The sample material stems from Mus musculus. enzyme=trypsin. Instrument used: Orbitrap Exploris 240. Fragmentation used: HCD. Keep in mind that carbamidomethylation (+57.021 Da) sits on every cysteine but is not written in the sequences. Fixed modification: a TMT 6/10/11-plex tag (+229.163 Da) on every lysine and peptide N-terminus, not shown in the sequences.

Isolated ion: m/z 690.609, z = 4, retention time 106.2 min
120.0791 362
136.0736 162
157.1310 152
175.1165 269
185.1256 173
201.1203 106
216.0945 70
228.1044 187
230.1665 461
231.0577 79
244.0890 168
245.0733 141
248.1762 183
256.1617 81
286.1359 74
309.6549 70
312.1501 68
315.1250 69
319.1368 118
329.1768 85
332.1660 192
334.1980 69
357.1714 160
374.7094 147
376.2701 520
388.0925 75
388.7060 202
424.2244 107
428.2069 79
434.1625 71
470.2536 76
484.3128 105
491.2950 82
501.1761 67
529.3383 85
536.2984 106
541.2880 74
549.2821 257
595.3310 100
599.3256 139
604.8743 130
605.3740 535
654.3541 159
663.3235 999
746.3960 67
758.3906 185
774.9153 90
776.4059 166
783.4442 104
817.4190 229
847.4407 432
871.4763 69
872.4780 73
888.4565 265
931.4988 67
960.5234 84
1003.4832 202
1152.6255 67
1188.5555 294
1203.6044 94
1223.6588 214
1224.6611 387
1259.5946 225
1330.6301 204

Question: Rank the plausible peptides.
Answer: ATM[+15.9949]NLALAGDILAAGQDAQCQLLR [very strong]

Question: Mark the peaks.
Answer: 175.12: y1, 529.34: y4, 817.42: y6, 888.46: y7, 1003.48: y8, 1188.56: y10, 1259.59: y11, 1330.63: y12, 549.28: b3, 663.32: b4, 776.41: b5, 847.44: b6, 960.52: b7, 1203.60: b10, 599.33: b4-64, 758.39: b5-18, 783.44: b6-64, 244.09: internal AGD, 256.16: internal ALA, 286.14: internal GDI, 315.13: internal QDA, 357.17: internal LAGD, 230.17: cleaved tag

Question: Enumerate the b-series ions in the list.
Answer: b3, b4, b5, b6, b7 and b10.